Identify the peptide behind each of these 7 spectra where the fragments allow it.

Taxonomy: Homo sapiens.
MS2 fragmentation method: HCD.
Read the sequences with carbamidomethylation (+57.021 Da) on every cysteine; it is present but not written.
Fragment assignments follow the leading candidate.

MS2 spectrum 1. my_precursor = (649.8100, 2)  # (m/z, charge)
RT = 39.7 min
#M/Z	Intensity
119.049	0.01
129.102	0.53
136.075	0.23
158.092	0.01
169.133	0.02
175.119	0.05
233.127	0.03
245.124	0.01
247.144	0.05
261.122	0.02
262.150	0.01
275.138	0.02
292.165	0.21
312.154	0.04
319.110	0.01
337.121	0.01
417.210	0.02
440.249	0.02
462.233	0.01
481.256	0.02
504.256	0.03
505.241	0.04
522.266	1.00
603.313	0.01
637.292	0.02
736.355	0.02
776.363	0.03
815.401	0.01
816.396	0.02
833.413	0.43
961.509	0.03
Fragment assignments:
* 175.119 = y1+ +R
* 262.150 = y2+ +S
* 522.266 = y4+ +PY
* 637.292 = y5+ +D
* 736.355 = y6+ +V
* 833.413 = y7+ +P
* 417.210 = y7++
* 961.509 = y8+ +K
* 481.256 = y8++
* 158.092 = y1-NH3+
* 245.124 = y2-NH3+
* 504.256 = y4-H2O+
* 505.241 = y4-NH3+
* 815.401 = y7-H2O+
* 233.127 = PY-CO internal
* 261.122 = PY internal
* 292.165 = YK internal
* 312.154 = PVD internal
* 440.249 = KPVD internal
* 136.075 = imm. Y
Best candidate: [Carbamyl]-MYKPVDPYSR 0.99
Explained intensity: 76%
Protein: Double-stranded RNA-binding protein Staufen homolog 1 (STAU1, O95793)
Observed mass: 1297.605 Da
Order taken from the database: M1-Y2, P7-Y8

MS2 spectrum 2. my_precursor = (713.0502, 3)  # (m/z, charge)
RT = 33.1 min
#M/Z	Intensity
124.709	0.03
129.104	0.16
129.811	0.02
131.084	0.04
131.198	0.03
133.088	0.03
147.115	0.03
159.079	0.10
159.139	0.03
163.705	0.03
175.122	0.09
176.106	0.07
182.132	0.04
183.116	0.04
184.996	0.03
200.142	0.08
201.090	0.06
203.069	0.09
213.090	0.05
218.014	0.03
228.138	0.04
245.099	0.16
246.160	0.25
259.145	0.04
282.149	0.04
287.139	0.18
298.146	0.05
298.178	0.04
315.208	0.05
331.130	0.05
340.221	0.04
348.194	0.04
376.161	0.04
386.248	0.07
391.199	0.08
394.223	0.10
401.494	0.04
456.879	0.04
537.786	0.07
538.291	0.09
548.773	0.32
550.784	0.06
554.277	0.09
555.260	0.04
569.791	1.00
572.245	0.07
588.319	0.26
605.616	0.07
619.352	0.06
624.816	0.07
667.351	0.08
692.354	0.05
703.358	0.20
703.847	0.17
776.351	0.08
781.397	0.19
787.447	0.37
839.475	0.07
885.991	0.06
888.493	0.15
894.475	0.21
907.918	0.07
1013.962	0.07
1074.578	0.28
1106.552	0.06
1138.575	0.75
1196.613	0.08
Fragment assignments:
* 175.122 = y1+ +R
* 391.199 = y3+ +TD
* 667.351 = y5+ +LY
* 781.397 = y6+ +N
* 894.475 = y7+ +I
* 1138.575 = y9+ +PM[Oxidation]
* 569.791 = y9++
* 1074.578 = y9-CH4SO+
* 624.816 = y10-H2O++
* 703.847 = y12-H2O++
* 287.139 = TGQ internal
Best candidate: IKTNKKTGQPM[Oxidation]INLYTDR 0.90
Explained intensity: 41%
Protein: RNA-binding protein FUS (FUS, P35637)
Observed mass: 2136.129 Da
Order taken from the database: I1-Q9, P10-M11, L14-Y15, T16-D17

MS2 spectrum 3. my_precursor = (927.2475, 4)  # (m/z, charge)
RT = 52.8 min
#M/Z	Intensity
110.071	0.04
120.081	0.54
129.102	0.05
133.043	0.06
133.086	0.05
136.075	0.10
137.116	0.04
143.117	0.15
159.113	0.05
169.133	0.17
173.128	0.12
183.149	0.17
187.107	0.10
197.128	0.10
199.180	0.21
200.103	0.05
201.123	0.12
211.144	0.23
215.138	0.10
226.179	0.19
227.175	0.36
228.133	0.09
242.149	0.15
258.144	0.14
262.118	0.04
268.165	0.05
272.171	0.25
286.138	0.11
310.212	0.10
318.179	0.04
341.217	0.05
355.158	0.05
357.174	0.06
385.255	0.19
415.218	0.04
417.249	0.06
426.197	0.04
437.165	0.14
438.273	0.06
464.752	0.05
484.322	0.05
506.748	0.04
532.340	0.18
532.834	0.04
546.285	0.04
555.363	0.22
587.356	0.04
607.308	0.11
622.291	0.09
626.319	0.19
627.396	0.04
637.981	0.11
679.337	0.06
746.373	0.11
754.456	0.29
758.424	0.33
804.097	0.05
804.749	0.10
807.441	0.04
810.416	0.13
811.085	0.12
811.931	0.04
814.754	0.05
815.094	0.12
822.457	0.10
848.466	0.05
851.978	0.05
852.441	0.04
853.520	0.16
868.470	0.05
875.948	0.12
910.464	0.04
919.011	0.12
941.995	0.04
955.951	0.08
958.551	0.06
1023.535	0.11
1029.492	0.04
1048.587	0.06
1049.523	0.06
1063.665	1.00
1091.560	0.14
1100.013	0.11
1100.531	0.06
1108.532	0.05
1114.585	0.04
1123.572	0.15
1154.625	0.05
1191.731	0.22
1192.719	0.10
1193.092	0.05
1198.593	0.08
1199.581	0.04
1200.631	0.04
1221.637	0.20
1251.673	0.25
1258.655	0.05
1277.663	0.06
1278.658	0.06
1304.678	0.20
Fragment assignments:
* 272.171 = y2+ +PR
* 385.255 = y3+ +L
* 484.322 = y4+ +V
* 555.363 = y5+ +A
* 754.456 = y7+ +QA
* 853.520 = y8+ +V
* 1063.665 = y10+ +PL
* 532.340 = y10++
* 1191.731 = y11+ +Q
* 187.107 = b2+ +VS
* 1114.585 = b11+
* 1277.663 = b12+ +Y
* 679.337 = b13-NH3++
* 1193.092 = b22-NH3++
* 159.113 = a2+
* 242.149 = AAV internal
* 310.212 = PLV internal
* 341.217 = LVQ internal
* 438.273 = QPLV internal
* 110.071 = imm. H
* 120.081 = imm. F
* 133.043 = imm. C(cam)
* 136.075 = imm. Y
* 1278.658 = b12+ iso1
Best candidate: VSPGPQLAQHVYPFSSLQCFASLQPLVQAAVLPR 0.90
Explained intensity: 36%
Protein: Protein PML (PML, P29590)
Observed mass: 3704.961 Da
Order taken from the database: V1-S2, P3-V11, P13-L23, P25-L26, Q28-A29, P33-R34

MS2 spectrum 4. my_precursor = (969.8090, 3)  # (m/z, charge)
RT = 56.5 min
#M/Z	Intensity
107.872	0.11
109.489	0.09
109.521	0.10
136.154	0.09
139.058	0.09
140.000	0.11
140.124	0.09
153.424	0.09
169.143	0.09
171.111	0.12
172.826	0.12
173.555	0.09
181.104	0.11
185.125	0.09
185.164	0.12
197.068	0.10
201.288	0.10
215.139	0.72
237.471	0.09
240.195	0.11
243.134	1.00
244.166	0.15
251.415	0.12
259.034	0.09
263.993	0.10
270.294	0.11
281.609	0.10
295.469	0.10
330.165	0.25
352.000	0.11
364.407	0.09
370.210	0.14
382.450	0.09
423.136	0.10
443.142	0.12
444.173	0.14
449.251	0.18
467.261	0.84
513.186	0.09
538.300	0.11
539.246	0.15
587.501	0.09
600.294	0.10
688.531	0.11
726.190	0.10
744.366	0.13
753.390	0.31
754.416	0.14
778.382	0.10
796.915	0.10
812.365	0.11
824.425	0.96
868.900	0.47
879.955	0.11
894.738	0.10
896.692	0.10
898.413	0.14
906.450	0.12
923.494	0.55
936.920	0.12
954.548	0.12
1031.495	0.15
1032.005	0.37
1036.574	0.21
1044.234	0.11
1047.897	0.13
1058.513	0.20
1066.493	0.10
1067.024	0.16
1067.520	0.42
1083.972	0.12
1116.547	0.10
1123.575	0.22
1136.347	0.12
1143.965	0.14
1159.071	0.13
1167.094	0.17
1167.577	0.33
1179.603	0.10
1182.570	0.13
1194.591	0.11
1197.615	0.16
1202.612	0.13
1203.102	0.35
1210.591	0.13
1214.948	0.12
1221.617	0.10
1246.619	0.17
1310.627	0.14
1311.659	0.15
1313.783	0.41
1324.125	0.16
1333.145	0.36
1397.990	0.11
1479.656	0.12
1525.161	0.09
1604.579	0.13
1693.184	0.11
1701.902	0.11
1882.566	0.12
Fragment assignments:
* 370.210 = y3+ +HTI
* 467.261 = y4+ +P
* 538.300 = y5+ +A
* 753.390 = y7+ +SQ
* 824.425 = y8+ +A
* 923.494 = y9+ +V
* 1036.574 = y10+ +L
* 1031.495 = y19++
* 1067.024 = y20++ +A
* 1123.575 = y21++ +L
* 1167.094 = y22++ +S
* 1202.612 = y23++ +A
* 1333.145 = y26++ +SSS
* 243.134 = b2+ +IE
* 330.165 = b3+ +S
* 449.251 = y4-H2O+
* 1058.513 = y20-NH3++
* 1324.125 = y26-H2O++
* 215.139 = a2+
* 171.111 = VA internal
Best candidate: IESSSASLAN[Deamidated]GHTLDLNCLVASQAPHTI 0.80 / IESSSASLANGHTLDLN[Deamidated]CLVASQAPHTI 0.20
Too few site-determining ions to place the modification firmly.
Protein: Basement membrane-specific heparan sulfate proteoglycan core protein (HSPG2, P98160)
Observed mass: 2906.405 Da

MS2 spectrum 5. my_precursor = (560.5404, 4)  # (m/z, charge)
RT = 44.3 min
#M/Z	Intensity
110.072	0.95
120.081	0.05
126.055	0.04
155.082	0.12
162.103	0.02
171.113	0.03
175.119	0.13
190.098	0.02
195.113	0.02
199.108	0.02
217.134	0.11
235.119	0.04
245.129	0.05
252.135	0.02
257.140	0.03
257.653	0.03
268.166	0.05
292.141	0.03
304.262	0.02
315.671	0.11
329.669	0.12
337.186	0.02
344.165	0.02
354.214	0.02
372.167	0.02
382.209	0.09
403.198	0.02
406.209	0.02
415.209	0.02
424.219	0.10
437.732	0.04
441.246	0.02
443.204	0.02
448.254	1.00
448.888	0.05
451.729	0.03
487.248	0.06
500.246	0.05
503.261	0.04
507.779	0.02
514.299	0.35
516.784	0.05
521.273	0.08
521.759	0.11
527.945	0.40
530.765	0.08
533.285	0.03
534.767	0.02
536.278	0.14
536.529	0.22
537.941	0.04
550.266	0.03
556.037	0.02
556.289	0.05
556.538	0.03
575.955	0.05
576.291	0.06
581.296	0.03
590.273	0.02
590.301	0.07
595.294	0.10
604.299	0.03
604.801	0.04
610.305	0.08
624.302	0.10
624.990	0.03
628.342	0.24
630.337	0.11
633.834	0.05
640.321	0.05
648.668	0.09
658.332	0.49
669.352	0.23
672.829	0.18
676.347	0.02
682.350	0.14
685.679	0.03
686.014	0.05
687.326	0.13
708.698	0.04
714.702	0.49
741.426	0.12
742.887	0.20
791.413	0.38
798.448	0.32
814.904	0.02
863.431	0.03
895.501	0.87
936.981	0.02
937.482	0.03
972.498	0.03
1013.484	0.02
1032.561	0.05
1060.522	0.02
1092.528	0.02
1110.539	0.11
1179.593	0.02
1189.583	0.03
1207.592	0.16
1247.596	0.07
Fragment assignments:
* 175.119 = y1+ +R
* 514.299 = y4+ +PLE
* 257.653 = y4++
* 628.342 = y5+ +N
* 741.426 = y6+ +L
* 798.448 = y7+ +G
* 895.501 = y8+ +P
* 448.254 = y8++
* 1032.561 = y9+ +H
* 516.784 = y9++
* 633.834 = y11++ +SF
* 669.352 = y12++ +A
* 742.887 = y13++ +F
* 791.413 = y14++ +P
* 527.945 = y14+++
* 936.981 = y17++ +GPH
* 624.990 = y17+++
* 972.498 = y18++ +A
* 648.668 = y18+++
* 682.350 = y19+++ +T
* 714.702 = y20+++ +P
* 536.278 = y20++++
* 195.113 = b2+ +PP
* 424.219 = b5+ +TAG
* 521.273 = b6+ +P
* 658.332 = b7+ +H
* 329.669 = b7++
* 451.729 = b9++ +PF
* 487.248 = b10++ +A
* 1060.522 = b11+ +S
* 530.765 = b11++
* 1207.592 = b12+ +F
* 604.299 = b12++
* 672.829 = b13++ +H
* 448.888 = b13+++
* 500.246 = b15+++ +PG
* 537.941 = b16+++ +L
* 863.431 = b17++ +N
* 575.955 = b17+++
* 507.779 = y9-H2O++
* 406.209 = b5-H2O+
* 503.261 = b6-H2O+
* 640.321 = b7-H2O+
* 521.759 = b11-H2O++
* 1189.583 = b12-H2O+
* 595.294 = b12-H2O++
* 268.166 = a3+
* 630.337 = a7+
* 1179.593 = a12+
* 556.037 = parent-H2O++++
* 556.289 = parent-NH3++++
* 155.082 = GP internal
* 171.113 = GL internal
* 199.108 = PT internal
* 217.134 = PF-CO internal
* 235.119 = PH internal
* 245.129 = PF internal
* 292.141 = GPH internal
* 372.167 = SFH internal
* 382.209 = PGLN internal
* 403.198 = PFAS internal
* 443.204 = ASFH internal
* 550.266 = PFASF internal
* 687.326 = PFASFH internal
* 110.072 = imm. H
* 120.081 = imm. F
* 536.529 = y20++++ iso1
* 556.538 = parent-NH3++++ iso1
* 576.291 = b17+++ iso1
* 604.801 = b12++ iso1
* 937.482 = y17++ iso1
Best candidate: PPTAGPHPFASFHPGLNPLER 0.99
Explained intensity: 89%
Protein: Arginine-glutamic acid dipeptide repeats protein (RERE, Q9P2R6)
Observed mass: 2238.132 Da
Order taken from the database: P18-E20

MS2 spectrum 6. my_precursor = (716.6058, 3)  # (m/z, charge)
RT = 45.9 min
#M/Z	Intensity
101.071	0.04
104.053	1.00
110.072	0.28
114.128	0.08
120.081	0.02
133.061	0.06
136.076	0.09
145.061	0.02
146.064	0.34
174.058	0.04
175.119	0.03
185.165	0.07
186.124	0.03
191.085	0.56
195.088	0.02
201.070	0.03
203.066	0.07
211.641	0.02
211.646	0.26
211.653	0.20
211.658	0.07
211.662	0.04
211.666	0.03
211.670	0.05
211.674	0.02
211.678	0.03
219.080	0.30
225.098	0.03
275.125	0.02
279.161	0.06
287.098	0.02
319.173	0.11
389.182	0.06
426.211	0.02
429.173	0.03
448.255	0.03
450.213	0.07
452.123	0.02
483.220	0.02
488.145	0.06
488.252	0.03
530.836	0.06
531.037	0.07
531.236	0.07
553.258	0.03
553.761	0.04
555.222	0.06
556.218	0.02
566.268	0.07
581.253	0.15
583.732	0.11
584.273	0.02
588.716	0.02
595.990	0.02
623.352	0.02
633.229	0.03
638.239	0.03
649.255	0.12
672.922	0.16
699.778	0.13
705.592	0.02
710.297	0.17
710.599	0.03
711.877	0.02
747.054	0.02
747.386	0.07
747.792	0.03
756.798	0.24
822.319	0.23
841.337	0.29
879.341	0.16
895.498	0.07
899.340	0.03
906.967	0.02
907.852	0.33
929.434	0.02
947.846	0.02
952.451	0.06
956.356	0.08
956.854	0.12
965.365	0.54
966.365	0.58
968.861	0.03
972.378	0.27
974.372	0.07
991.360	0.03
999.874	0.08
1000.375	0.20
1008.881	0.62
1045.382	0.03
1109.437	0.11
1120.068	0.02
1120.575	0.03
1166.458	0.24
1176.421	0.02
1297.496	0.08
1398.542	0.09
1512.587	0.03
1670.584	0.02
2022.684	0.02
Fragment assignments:
* 175.119 = y1+ +R
* 319.173 = y3+ +GS
* 450.213 = y4+ +M
* 581.253 = y5+ +M
* 710.297 = y6+ +E
* 841.337 = y7+ +M
* 972.378 = y8+ +M
* 1109.437 = y9+ +H
* 555.222 = y9++
* 1166.458 = y10+ +G
* 583.732 = y10++
* 1297.496 = y11+ +M
* 649.255 = y11++
* 1398.542 = y12+ +T
* 699.778 = y12++
* 1512.587 = y13+ +N
* 756.798 = y13++
* 822.319 = y14++ +M
* 879.341 = y15++ +N
* 907.852 = y16++ +G
* 965.365 = y17++ +N[Deamidated]
* 1008.881 = y18++ +S
* 672.922 = y18+++
* 219.080 = b2+ +MS
* 1176.421 = b11+
* 588.716 = b11++
* 747.792 = y13-H2O++
* 899.340 = y16-NH3++
* 956.356 = y17-H2O++
* 956.854 = y17-NH3++
* 999.874 = y18-H2O++
* 1000.375 = y18-NH3++
* 201.070 = b2-H2O+
* 488.145 = b5-NH3+
* 191.085 = a2+
* 710.599 = parent-H2O+++
* 145.061 = GS internal
* 195.088 = GH internal
* 203.066 = SN[Deamidated] internal
* 287.098 = N[Deamidated]GN internal
* 104.053 = imm. M
* 110.072 = imm. H
Best candidate: MSN[Deamidated]GNMNTMGHMMEMMGSR 0.99
Explained intensity: 68%
Protein: Cyclic AMP-responsive element-binding protein 5 (CREB5, Q02930)
Observed mass: 2146.796 Da
Order taken from the database: G17-S18

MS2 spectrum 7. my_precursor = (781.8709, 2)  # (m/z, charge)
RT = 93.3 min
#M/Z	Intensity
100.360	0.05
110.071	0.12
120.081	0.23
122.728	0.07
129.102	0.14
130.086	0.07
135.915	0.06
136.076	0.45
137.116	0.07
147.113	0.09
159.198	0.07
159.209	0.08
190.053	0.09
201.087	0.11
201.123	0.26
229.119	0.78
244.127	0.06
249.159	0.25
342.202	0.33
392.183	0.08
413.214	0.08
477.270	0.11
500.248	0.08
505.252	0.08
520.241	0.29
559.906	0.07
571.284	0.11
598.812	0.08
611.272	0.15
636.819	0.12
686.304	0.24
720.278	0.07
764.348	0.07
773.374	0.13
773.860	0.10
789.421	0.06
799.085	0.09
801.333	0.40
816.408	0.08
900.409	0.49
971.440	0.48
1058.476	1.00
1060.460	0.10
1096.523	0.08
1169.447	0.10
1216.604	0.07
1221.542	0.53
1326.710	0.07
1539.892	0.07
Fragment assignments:
* 147.113 = y1+ +K
* 413.214 = y3+ +HE
* 500.248 = y4+ +S
* 571.284 = y5+ +A
* 686.304 = y6+ +D
* 801.333 = y7+ +D
* 900.409 = y8+ +V
* 971.440 = y9+ +A
* 1058.476 = y10+ +S
* 1221.542 = y11+ +Y
* 611.272 = y11++
* 229.119 = b2+ +LD
* 342.202 = b3+ +I
* 129.102 = y1-H2O+
* 130.086 = y1-NH3+
* 201.123 = a2+
* 392.183 = DIY internal
* 110.071 = imm. H
* 136.076 = imm. Y
Best candidate: LDIYSAVDDASHEK 0.99
Explained intensity: 66%
Protein: Cocaine- and amphetamine-regulated transcript protein (CARTPT, Q16568)
Observed mass: 1561.727 Da
Order taken from the database: L1-D2, H12-E13